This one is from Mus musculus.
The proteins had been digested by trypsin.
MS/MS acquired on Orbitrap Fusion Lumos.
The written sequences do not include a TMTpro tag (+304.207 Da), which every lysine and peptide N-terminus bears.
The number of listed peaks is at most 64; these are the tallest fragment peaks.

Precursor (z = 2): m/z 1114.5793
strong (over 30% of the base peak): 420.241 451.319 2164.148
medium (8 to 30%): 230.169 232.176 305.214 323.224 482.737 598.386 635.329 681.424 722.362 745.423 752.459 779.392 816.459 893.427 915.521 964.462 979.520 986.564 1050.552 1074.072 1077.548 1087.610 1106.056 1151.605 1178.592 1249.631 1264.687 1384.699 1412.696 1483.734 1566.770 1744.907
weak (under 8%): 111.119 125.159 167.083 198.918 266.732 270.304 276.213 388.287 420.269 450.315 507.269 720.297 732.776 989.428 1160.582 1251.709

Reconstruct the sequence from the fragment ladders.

The precursor sits at m/z 1114.5793 with charge 2+, so the neutral mass is 2227.144 Da.

Take water plus a proton (19.018) as the start and read the y series from the C-terminus:
y1 451.319: +432.301 = K(+304.21)
y2 598.386: +147.067 = F
y3 745.423: +147.037 = M(+15.99)
y4 816.459: +71.036 = A
y5 979.520: +163.061 = Y
y6 1050.552: +71.032 = A
y7 1151.605: +101.053 = T
y8 1264.687: +113.082 = L/I
Delta (MH+ - last y): 963.46 = a stretch of undetermined residues

Stepping through the b ions from the N-terminus, beginning from a proton (1.007):
b1 420.241: +419.234 = tentatively D, after taking off the terminal +304.21
b2 507.269: +87.028 = S
b3 635.329: +128.060 = Q
b4 722.362: +87.033 = S
b6 893.427: +171.065 = a gap (could be G + N, in either order)
b7 964.462: +71.035 = A
b8 1077.548: +113.086 = L/I
b9 1178.592: +101.044 = T
b10 1249.631: +71.039 = A
b11 1412.696: +163.065 = Y
b12 1483.734: +71.038 = A
Remaining mass between the last b ion and MH+ - H2O: 726.41 = a stretch of undetermined residues

Partial sequence: [gap 419.234]SQS[gap 171.065]ALTAYAM(ox)FK. Each L may be isoleucine.

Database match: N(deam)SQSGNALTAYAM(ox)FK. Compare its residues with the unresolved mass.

(tmtpro)-N(deam) accounts for the 419.234 gap (calc. 419.234).
GN accounts for the 171.065 gap (calc. 171.064).
The peptide's calculated mass is 2227.144 Da.

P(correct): 99%
Assigned peaks: cleaved tag (305.214), b_1 (420.241), y_1 (451.319), b_2 (507.269), y_2 (598.386), b_3 (635.329), y_3-CH4SO (681.424), b_4 (722.362), y_3 (745.423), y_4-CH4SO (752.459), y_4 (816.459), b_6 (893.427), y_5-CH4SO (915.521), b_7 (964.462), y_5 (979.520), y_6-CH4SO (986.564), y_6 (1050.552), b_8 (1077.548), y_7-CH4SO (1087.610), prec-NH3^2 (1106.056), y_7 (1151.605), b_9-H2O (1160.582), b_9 (1178.592), b_10 (1249.631), y_8 (1264.687), a_11 (1384.699), b_11 (1412.696), b_12 (1483.734), b_13-CH4SO (1566.770), y_14-CH4SO (1744.907)